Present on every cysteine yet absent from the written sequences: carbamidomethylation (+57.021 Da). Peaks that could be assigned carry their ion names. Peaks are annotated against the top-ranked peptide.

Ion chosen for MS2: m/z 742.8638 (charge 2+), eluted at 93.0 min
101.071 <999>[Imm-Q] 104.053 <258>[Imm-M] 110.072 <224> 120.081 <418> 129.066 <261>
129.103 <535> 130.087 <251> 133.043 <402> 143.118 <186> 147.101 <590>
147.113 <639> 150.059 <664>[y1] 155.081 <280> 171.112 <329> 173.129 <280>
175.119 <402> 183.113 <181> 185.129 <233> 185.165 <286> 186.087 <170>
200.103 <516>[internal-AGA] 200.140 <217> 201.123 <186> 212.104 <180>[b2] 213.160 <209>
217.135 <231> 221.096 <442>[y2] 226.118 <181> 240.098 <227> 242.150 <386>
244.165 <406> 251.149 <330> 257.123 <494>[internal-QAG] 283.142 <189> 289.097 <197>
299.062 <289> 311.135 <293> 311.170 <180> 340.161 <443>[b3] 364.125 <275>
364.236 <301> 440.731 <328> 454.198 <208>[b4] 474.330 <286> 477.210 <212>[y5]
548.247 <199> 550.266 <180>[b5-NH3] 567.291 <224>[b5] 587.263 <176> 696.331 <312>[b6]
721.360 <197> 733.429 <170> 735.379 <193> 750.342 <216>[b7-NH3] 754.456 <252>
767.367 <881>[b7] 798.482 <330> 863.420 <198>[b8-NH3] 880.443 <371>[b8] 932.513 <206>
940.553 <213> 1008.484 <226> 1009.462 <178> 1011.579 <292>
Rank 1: NPQNIEALQQAGAM (99%)
Molecular formula: C61H101N19O22S
Error: +2.8 ppm
Matched intensity: 34%
Bond coverage: 10 of 13
Precursor neutral mass: 1483.713 Da

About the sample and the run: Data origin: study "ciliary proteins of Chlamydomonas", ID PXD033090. Organism: Chlamydomonas reinhardtii. Conditions of this sample: strain: 21gr (CC-1690, mt+); genotype: wild type; material: cilia. The proteins underwent trypsin digestion. Tandem mass spectra were obtained on Q Exactive HF by means of HCD fragmentation.